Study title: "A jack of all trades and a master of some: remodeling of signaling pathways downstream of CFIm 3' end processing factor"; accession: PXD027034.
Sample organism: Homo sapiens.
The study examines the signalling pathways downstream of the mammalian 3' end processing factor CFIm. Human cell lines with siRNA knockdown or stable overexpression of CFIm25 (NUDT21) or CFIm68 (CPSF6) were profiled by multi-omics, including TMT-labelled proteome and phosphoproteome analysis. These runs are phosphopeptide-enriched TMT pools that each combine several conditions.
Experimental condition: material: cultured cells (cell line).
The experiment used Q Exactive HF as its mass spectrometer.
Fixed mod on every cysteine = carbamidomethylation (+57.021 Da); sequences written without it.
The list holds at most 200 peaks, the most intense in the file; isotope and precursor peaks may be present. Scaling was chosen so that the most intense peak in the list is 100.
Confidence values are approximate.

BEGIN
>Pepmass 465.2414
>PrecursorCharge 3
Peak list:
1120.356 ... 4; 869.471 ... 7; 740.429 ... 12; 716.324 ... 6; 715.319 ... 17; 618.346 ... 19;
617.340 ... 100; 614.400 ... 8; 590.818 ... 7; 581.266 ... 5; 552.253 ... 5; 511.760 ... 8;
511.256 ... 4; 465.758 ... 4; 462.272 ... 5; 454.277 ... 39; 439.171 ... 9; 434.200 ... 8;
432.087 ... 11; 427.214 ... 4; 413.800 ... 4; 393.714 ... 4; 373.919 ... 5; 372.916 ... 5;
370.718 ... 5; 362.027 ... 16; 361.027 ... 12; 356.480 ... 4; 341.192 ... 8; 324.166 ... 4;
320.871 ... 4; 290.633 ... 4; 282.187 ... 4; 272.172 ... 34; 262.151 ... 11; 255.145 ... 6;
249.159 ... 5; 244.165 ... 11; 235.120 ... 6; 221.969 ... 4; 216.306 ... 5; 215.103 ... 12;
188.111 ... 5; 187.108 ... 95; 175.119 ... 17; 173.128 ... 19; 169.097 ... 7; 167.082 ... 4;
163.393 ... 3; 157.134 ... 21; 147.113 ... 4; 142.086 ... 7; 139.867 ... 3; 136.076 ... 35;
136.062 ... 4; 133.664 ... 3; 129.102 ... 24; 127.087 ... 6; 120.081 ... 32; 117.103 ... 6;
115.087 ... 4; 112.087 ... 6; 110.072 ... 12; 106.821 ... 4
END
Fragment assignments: nothing assigned
Possible sequences: unknown